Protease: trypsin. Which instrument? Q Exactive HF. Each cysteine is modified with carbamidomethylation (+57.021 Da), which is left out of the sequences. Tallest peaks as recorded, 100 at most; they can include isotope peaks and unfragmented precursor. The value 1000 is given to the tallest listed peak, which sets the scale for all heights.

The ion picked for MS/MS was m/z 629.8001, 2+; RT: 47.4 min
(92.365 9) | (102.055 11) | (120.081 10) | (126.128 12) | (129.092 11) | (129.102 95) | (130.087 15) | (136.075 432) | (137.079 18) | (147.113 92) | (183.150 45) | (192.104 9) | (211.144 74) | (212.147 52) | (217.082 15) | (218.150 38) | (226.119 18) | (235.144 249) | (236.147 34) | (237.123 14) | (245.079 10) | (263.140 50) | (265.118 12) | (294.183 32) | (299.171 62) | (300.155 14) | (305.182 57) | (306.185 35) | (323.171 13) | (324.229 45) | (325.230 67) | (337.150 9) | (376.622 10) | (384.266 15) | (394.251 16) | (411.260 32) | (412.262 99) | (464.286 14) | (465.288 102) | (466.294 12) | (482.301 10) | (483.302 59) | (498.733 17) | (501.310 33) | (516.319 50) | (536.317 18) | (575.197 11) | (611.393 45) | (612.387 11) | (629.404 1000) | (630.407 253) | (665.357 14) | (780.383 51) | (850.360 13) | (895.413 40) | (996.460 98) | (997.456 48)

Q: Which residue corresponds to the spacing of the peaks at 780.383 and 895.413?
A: Gap: 115.030 | Match: aspartate (D) | Residue mass: 115.027

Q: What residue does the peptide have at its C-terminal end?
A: Lysine, written K.

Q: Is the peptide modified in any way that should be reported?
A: No, none.

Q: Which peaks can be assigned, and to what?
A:
| m/z | ion |
|---|---|
| 147.113 | y1 |
| 294.183 | y2 |
| 536.317 | y4 |
| 665.357 | y5 |
| 780.383 | y6 |
| 895.413 | y7 |
| 996.460 | y8 |
| 498.733 | y8 2+ |
| 263.140 | b2 |
| 129.102 | y1-H2O |
| 130.087 | y1-NH3 |
| 235.144 | a2 |
| 217.082 | internal TD |
| 237.123 | internal YT-CO |
| 265.118 | internal YT |
| 102.055 | imm. E |
| 120.081 | imm. F |
| 136.075 | imm. Y |
| 137.079 | imm. Y iso1 |
| 236.147 | a2 iso1 |
| 997.456 | y8 iso1 |

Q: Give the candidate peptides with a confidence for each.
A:
* VYTDDENKFK [near certain]

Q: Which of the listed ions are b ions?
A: b2.

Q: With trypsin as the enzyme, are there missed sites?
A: missed=1; after K8.

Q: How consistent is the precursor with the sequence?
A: A theoretical m/z of 629.8011 puts the error at -1.7 ppm.

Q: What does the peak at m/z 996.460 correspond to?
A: For m/z 996.460, the assignment is y8: the last 8 residues (TDDENKFK), charge 1+.